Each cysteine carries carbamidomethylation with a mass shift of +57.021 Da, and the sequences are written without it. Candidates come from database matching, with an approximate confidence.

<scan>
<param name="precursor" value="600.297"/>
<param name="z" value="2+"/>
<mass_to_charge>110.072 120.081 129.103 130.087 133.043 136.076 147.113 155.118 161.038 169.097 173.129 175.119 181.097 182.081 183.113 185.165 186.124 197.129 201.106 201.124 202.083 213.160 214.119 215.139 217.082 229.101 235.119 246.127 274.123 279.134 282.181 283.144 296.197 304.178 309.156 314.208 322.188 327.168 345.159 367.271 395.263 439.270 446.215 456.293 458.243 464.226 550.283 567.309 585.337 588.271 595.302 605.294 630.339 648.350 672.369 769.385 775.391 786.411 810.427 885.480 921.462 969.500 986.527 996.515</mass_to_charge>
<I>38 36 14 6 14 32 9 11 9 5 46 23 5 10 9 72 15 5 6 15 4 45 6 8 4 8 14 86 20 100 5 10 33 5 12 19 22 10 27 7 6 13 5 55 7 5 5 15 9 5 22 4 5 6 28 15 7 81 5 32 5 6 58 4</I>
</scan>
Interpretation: CIAIHPTQPY
Confidence: confident
PTMs: only the fixed ones
Calculated mass: 1198.5805 Da
Explained intensity: 36%
Backbone bonds with an ion: 6 of 9
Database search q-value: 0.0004
Neutral mass: 1198.579 Da
Peak labels: imm H 110.072, a1 133.043, imm Y 136.076, y1 182.081, a2 246.127, b2 274.123, y2 279.134, internal-PTQ-H2O 309.156, internal-AIH 322.188, internal-PTQ 327.168, b3 345.159, b4 458.243, internal-HPTQ 464.226, a5 567.309, y5-NH3 588.271, b5 595.302, y5 605.294, b7-H2O 775.391, b8 921.462

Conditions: Species in the dataset: Spodoptera frugiperda and Trichoplusia ni. The peptides come from proteins digested with trypsin. These are deconvoluted peaks, so an ion of higher charge, the precursor included, can appear at its 1+ m/z.